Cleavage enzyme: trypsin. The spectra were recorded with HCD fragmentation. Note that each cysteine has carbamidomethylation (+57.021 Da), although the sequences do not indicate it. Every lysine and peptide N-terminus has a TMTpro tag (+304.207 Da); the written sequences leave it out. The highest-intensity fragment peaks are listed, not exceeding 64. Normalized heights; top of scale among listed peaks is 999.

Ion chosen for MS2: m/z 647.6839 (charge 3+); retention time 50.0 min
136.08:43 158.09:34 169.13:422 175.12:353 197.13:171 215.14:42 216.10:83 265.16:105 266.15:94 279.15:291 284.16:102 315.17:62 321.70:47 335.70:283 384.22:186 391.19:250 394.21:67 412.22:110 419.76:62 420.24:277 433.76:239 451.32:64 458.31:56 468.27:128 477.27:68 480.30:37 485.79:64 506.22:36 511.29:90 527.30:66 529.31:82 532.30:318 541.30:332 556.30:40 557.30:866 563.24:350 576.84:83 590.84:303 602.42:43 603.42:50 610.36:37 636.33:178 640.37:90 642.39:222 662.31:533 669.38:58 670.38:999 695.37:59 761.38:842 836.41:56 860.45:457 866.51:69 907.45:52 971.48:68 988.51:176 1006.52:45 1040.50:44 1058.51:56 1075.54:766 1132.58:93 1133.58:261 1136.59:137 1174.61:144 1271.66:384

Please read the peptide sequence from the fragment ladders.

Taking the precursor at m/z 647.6839 with its charge of 3+, we get a neutral mass of 1940.030 Da.

y series (read from the C-terminus; start 19.018, water plus a proton):
y1 175.12: +156.10 = R
y3 391.19: +216.07 = perhaps D + T, or E + S (order unknown)
y4 506.22: +115.03 = D
y5 563.24: +57.02 = G
y6 662.31: +99.07 = V
y7 761.38: +99.07 = V
y8 860.45: +99.07 = V
y9 988.51: +128.06 = Q
y10 1075.54: +87.03 = S
y11 1174.61: +99.07 = V
y12 1271.66: +97.05 = P
Subtracting the last y ion from MH+: 669.38 = unidentified residues

With a proton (1.007) as the starting point, the b ladder from the N-terminus reads:
b1 420.24: +419.23 = D with the terminal +304.21
b2 557.30: +137.06 = H
b3 670.38: +113.08 = L/I
b5 866.51: +196.13 = perhaps P + V (order unknown)

So far the sequence reads DHLPVSQVVVGD<216.07>R, with masses in place of the unread parts. L stands for leucine or isoleucine, which have the same mass.

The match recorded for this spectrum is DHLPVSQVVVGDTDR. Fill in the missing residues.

The gap of 216.07 is TD, calculated 216.075.
Its calculated mass is 1940.029 Da, and the precursor gives 1940.030.

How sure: 0.99
Fragment ions:
175.12 → y1
391.19 → y3
506.22 → y4
563.24 → y5
662.31 → y6
761.38 → y7
860.45 → y8
988.51 → y9
1075.54 → y10
1174.61 → y11
1271.66 → y12
636.33 → y12²⁺
420.24 → b1
557.30 → b2
279.15 → b2²⁺
670.38 → b3
335.70 → b3²⁺
384.22 → b4²⁺
866.51 → b5
433.76 → b5²⁺
477.27 → b6²⁺
541.30 → b7²⁺
590.84 → b8²⁺
640.37 → b9²⁺
158.09 → y1-NH3
971.48 → y9-NH3
1058.51 → y10-NH3
468.27 → b6-H2O²⁺
532.30 → b7-H2O²⁺
529.31 → a2
642.39 → a3
169.13 → int(PV-CO)
197.13 → int(PV)
216.10 → int(SQ)
266.15 → int(PVS-H2O)
284.16 → int(PVS)
315.17 → int(VSQ)
412.22 → int(PVSQ)
511.29 → int(PVSQV)
610.36 → int(PVSQVV)